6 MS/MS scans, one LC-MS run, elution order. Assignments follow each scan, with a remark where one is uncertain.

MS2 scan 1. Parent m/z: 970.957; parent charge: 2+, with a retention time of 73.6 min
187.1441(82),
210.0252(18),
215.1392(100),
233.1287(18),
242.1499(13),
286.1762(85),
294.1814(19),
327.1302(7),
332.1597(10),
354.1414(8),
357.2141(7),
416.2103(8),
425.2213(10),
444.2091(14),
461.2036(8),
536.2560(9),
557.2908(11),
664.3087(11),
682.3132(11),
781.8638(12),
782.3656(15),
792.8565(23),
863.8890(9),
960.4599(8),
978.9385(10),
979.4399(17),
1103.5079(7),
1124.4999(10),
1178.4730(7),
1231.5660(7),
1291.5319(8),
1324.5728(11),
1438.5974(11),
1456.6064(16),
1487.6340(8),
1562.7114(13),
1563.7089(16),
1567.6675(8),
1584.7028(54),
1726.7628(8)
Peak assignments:
| m/z | ion |
|---|---|
| 294.18 | y2 +FK |
| 425.22 | y3 +M |
| 682.31 | y5 +EQ |
| 1124.50 | y8 +E[+21.9819]YK |
| 1324.57 | y10 +AE |
| 1487.63 | y11 +Y |
| 1584.70 | y12 +P |
| 792.86 | y12++ |
| 1726.76 | y14 +AA |
| 863.89 | y14++ |
| 215.14 | b2 +TL |
| 286.18 | b3 +A |
| 357.21 | b4 +A |
| 536.26 | y4-NH3 |
| 664.31 | y5-H2O |
| 1567.67 | y12-NH3 |
| 187.14 | a2 |
| 332.16 | internal-APY |
| 461.20 | internal-PYAE |
Best match: TLAAPYAEEYKEQMFK with a sodium ion in place of a proton (+21.982 Da); the site is not settled (confidence 0.90)

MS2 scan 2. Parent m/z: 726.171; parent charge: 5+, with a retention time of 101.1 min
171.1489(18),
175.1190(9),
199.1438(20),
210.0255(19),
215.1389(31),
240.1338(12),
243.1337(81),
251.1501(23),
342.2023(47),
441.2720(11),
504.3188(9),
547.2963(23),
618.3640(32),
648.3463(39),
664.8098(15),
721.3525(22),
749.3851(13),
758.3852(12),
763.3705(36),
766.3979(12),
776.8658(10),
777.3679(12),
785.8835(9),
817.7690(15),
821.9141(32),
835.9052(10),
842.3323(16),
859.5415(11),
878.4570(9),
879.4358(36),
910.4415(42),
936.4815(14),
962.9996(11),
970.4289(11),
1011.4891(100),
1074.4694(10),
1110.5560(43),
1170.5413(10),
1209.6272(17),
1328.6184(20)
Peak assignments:
| m/z | ion |
|---|---|
| 175.12 | y1 +R |
| 842.33 | y6 |
| 970.43 | y7 +K |
| 1170.54 | y9 +SL |
| 1328.62 | y11 +GT |
| 664.81 | y11++ |
| 721.35 | y12++ +L |
| 835.91 | y14++ +TQ |
| 199.14 | b2 +VV |
| 441.27 | b4 +LE |
| 821.91 | b15++ |
| 878.46 | b16++ +L |
| 776.87 | y13-NH3++ |
| 171.15 | a2 |
| 342.20 | internal-VLE |
| 777.37 | y13-NH3++ isotope |
Best match: VVLEKPFGHDFSSAQLLSTQLGTSLKDEEMYR via the M+1 peak (confidence 0.90)
Formula: C161H253N41O52S
Matched intensity: 30%
Bond coverage: 11 of 31
Residues the ladder does not order: L3-E4, K5-Q15, L17-S18, T19-Q20, G22-T23, S24-L25, D27-Y31

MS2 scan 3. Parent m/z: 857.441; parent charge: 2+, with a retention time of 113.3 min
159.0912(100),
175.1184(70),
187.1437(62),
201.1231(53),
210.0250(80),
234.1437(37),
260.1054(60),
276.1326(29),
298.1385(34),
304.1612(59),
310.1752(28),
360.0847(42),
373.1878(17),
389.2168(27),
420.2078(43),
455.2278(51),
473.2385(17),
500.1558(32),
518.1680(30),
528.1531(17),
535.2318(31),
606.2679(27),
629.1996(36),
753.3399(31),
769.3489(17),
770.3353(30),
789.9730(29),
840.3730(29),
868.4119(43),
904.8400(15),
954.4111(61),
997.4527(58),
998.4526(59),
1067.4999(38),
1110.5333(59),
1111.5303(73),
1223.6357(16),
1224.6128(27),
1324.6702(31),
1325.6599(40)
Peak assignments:
| m/z | ion |
|---|---|
| 175.12 | y1 +R |
| 304.16 | y2 +E |
| 770.34 | y6 |
| 998.45 | y8 +EV |
| 1111.53 | y9 +L |
| 1224.61 | y10 +L |
| 1325.66 | y11 +T |
| 276.13 | b2 +QF |
| 389.22 | b3 +L |
| 473.24 | b4-NH3 |
Best match: QFLTLLEVSTYN[+0.9840]ER (confidence 0.55); else QFLTLLEVSTYNER via the M+1 peak (confidence 0.05)

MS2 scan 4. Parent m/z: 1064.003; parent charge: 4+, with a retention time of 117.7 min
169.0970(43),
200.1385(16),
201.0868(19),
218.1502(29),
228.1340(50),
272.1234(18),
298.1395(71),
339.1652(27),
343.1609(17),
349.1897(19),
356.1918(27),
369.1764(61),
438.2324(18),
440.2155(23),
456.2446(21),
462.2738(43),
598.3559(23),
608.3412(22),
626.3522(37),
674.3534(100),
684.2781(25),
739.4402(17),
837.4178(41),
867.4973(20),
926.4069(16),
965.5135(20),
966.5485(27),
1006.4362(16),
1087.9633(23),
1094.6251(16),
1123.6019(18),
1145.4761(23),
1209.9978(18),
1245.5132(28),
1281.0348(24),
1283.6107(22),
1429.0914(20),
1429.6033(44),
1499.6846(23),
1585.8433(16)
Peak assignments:
| m/z | ion |
|---|---|
| 218.15 | y2 +AK |
| 349.19 | y3 +M |
| 462.27 | y4 +L |
| 674.35 | y6 +PD |
| 837.42 | y7 +Y |
| 965.51 | y8 +K |
| 356.19 | y9+++ +T |
| 200.14 | y2-H2O |
| 228.13 | internal-IGG |
| 272.12 | internal-AEA |
| 298.14 | internal-EPA |
| 343.16 | internal-AEAA |
| 369.18 | internal-PAEA |
| 440.22 | internal-PAEAA |
Best match: DVIGGGLIQVQVQEPAEAAGDYC[+57.0215]TSYTDC[+57.0215]STKYPDLMAK via the M+2 peak (confidence 0.55)

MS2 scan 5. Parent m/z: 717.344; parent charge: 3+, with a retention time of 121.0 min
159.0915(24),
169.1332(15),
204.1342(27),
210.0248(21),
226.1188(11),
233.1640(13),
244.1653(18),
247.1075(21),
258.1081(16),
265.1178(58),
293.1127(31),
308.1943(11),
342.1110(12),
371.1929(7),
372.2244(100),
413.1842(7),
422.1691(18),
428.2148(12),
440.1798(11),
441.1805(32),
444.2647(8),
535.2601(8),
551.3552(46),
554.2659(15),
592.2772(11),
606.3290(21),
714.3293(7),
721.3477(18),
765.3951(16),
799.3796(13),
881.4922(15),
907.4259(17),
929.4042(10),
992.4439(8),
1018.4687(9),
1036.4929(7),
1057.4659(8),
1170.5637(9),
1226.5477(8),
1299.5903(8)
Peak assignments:
| m/z | ion |
|---|---|
| 204.13 | y2 +GK |
| 372.22 | y4 +PA |
| 606.33 | y6 +YA |
| 929.40 | y8 +WD[+21.9819] |
| 1057.47 | y9 +Q |
| 1170.56 | y10 +I |
| 1299.59 | y11 +E |
| 714.33 | y12++ +Q |
| 799.38 | y14++ +GI |
| 293.11 | b2 +EY |
| 440.18 | b3 +F |
| 422.17 | b3-H2O |
| 535.26 | b4-H2O |
| 592.28 | b5-H2O |
| 265.12 | a2 |
| 226.12 | internal-PAG |
| 258.11 | internal-QE |
| 371.19 | internal-IQE |
| 428.21 | internal-GIQE |
| 159.09 | imm. W |
Best match: EYFIGIQEIQWDYAPAGK + a sodium ion in place of a proton (+21.982 Da) (site open) (confidence 0.90)

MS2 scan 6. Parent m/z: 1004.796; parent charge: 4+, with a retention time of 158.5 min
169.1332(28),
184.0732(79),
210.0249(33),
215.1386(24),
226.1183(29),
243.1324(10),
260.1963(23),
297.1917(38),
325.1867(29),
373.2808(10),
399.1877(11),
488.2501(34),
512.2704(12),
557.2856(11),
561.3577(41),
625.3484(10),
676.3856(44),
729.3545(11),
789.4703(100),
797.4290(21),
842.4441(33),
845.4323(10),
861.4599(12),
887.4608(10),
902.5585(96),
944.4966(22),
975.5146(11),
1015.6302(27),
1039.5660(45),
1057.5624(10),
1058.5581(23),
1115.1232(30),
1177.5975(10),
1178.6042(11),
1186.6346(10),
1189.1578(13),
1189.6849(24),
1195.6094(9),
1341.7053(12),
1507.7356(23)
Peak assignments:
| m/z | ion |
|---|---|
| 260.20 | y2 +LK |
| 373.28 | y3 +I |
| 561.36 | y5 +ST |
| 676.39 | y6 +D |
| 789.47 | y7 +I |
| 902.56 | y8 +I |
| 1015.63 | y9 +L |
| 226.12 | b3 +AGP |
| 325.19 | b4 +V |
| 488.25 | b5 +Y |
| 729.35 | b8-H2O |
| 842.44 | b9-H2O |
| 1507.74 | b15-H2O |
| 297.19 | a4 |
| 215.14 | internal-TI |
| 243.13 | internal-IE |
Best match: AGPVYGTTITTQSFTIFPFRPEAVIESSLIIDSTILK via the M+3 peak (confidence 0.90)
Formula: C186H294N42O56
Matched intensity: 55%
Bond coverage: 10 of 36
Residues the ladder does not order: A1-P3, G6-S28, S33-T34, L36-K37

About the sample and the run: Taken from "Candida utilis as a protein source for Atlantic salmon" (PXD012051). Source species: Salmo salar. Conditions of this sample: material: blood plasma. Proteolytic enzyme: trypsin. Instrument of acquisition: Q Exactive.